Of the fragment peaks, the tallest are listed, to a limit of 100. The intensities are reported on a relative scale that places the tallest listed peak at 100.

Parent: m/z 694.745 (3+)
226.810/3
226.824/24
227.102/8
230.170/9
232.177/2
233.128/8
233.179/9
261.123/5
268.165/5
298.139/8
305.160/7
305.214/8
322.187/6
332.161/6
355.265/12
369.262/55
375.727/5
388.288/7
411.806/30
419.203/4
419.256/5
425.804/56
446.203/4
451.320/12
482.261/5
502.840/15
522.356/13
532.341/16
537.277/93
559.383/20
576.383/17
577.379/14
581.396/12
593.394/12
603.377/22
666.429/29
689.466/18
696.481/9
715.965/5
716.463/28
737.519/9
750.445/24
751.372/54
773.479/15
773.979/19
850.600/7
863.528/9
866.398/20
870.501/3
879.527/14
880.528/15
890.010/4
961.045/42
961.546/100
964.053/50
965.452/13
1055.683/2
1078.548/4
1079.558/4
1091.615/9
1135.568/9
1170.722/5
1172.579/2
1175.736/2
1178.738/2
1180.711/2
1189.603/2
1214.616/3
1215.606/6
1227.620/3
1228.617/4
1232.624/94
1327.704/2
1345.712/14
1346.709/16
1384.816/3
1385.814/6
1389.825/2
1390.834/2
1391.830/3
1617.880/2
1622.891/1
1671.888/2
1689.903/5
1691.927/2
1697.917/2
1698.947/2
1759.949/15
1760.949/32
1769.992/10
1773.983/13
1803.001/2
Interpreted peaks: 322.187 -> y_2 | 537.277 -> y_4 | 751.372 -> y_6 | 866.398 -> y_7 | 1078.548 -> y_9 | 1135.568 -> y_10 | 1232.624 -> y_11 | 1345.712 -> y_12 | 737.519 -> b_1 | 369.262 -> b_1^2+ | 850.600 -> b_2 | 425.804 -> b_2^2+ | 502.840 -> b_4^2+ | 559.383 -> b_5^2+ | 666.429 -> b_7^2+ | 715.965 -> b_8^2+ | 773.479 -> b_9^2+ | 305.160 -> y_2-17 | 419.203 -> y_3-17 | 1214.616 -> y_11-18 | 1215.606 -> y_11-17 | 1327.704 -> y_12-18 | 268.165 -> internal-IPG | 482.261 -> internal-PGLVD | 305.214 -> tag ion | 773.979 -> b_9^2+ isotope | 1079.558 -> y_9 isotope | 1346.709 -> y_12 isotope
Top hit: (+304.21)-K(+304.21)IPGLVDVDTNFR
Reliability: 99%
Modified residues: a TMTpro tag on the N-terminus and a TMTpro tag on K1
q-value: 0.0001
Probable second peptide in the scan: (+304.21)-GGIAIYPYANYAAK(+304.21) (3+), giving 419.256 -> b_2 | 451.320 -> y_1 | 522.356 -> y_2 | 532.341 -> b_3 | 593.394 -> y_3 | 603.377 -> b_4 | 716.463 -> b_5 | 870.501 -> y_5 | 879.527 -> b_6

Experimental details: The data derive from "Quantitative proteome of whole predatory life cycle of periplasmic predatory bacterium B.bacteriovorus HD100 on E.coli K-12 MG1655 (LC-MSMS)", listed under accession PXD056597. Derived from Bdellovibrio bacteriovorus HD100. Experimental condition: strain: HD100 and K-12 MG1655; material: cell pellet; genotype: wild type; medium: Ca/HEPES buffer. Digest: trypsin. Data acquired on Orbitrap Fusion Lumos.